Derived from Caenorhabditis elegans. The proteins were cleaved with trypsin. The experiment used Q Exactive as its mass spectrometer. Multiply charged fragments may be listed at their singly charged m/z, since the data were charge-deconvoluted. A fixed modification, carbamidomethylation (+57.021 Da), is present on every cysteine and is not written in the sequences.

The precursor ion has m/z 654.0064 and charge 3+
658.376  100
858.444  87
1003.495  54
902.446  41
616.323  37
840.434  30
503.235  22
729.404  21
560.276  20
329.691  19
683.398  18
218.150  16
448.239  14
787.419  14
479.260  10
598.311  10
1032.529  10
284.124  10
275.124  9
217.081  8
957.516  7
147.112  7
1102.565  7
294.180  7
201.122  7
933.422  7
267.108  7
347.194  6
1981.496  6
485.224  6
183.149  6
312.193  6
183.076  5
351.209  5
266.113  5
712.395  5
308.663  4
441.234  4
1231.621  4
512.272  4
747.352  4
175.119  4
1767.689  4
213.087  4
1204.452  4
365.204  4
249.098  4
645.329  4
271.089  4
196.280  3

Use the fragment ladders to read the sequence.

The precursor sits at m/z 654.0064 with charge 3+, so the neutral mass is 1958.997 Da.

Take water plus a proton (19.018) as the start and read the y series from the C-terminus:
y1 147.112: +128.094 = K
y2 218.150: +71.038 = A
y3 347.194: +129.044 = E
y4 448.239: +101.045 = T
y6 658.376: +210.137 = a gap that could be L/I + P
y7 787.419: +129.043 = E
y8 902.446: +115.027 = D
y9 1003.495: +101.049 = T
y10 1102.565: +99.070 = V
MH+ - last y ion: 857.44 = a stretch of undetermined residues

The b series goes from the N-terminus, and its starting value is a proton (1.007):
b2 267.108: +266.101 = a gap that could be E + H
b4 503.235: +236.127 = a gap that could be H + V
b5 616.323: +113.088 = L/I
b6 729.404: +113.081 = L/I
b7 858.444: +129.040 = E
b8 957.516: +99.072 = V

Sequence with mass gaps: [266.101][236.127]LLEVTDE[210.137]TEAK. Each L may be isoleucine.

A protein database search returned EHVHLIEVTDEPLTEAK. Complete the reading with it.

EH accounts for the 266.101 gap (calc. 266.102).
VH accounts for the 236.127 gap (calc. 236.127).
PL accounts for the 210.137 gap (calc. 210.137).
The peptide's calculated mass is 1958.995 Da.

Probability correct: 0.99
Interpreted peaks: 147.11 = y1 +K | 218.15 = y2 +A | 347.19 = y3 +E | 448.24 = y4 +T | 658.38 = y6 +PL | 329.69 = y6++ | 787.42 = y7 +E | 902.45 = y8 +D | 1003.50 = y9 +T | 1102.57 = y10 +V | 267.11 = b2 +EH | 503.24 = b4 +VH | 616.32 = b5 +L | 308.66 = b5++ | 729.40 = b6 +I | 365.20 = b6++ | 858.44 = b7 +E | 957.52 = b8 +V | 479.26 = b8++ | 201.12 = y2-NH3 | 249.10 = b2-H2O | 485.22 = b4-H2O | 598.31 = b5-H2O | 840.43 = b7-H2O | 217.08 = TD internal | 294.18 = PLT-H2O internal | 312.19 = PLT internal | 441.23 = EPLT internal | 512.27 = PLTEA internal